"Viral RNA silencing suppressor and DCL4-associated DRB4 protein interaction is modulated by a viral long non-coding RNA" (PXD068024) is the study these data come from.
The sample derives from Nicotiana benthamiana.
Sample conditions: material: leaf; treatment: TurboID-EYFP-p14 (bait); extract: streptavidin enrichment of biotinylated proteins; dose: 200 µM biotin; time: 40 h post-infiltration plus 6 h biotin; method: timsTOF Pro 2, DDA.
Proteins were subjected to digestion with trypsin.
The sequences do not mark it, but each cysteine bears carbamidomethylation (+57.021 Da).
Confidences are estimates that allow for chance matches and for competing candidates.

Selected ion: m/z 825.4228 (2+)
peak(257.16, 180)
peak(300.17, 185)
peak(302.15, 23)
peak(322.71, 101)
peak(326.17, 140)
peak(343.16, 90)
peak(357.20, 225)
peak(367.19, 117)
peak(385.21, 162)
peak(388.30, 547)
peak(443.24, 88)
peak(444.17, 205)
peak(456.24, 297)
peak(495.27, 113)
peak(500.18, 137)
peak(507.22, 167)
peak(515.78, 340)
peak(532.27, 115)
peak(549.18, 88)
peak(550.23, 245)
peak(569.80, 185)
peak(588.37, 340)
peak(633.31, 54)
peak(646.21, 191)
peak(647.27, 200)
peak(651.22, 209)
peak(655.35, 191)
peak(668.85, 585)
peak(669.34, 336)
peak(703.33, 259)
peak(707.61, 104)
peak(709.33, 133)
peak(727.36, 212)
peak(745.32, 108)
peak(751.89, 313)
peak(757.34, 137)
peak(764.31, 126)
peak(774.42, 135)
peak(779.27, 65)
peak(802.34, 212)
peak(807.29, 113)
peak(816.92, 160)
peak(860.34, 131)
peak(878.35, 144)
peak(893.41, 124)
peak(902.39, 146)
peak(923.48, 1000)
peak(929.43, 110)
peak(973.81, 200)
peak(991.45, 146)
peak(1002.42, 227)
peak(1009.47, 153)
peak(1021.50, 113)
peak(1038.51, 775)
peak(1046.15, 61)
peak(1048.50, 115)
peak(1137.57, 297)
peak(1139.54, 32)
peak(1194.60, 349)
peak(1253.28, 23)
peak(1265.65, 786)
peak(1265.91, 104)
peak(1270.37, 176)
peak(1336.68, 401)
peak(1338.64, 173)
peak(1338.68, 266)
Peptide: EAIAAGVDGYDAEIKK
Match probability: 99%
Monoisotopic mass: 1648.8308 Da
Error: +0.1 ppm
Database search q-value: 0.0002
Peak labels: 343.16 is internal AGVD, 367.19 is b4-H2O, 385.21 is b4, 388.30 is y3, 588.37 is y5, 668.85 is y13++, 727.36 is b8, 751.89 is y15-H2O++, 816.92 is parent-NH3++, 923.48 is y8, 929.43 is b10-H2O, 1021.50 is y9-NH3, 1038.51 is y9, 1137.57 is y10, 1194.60 is y11, 1265.65 is y12, 1336.68 is y13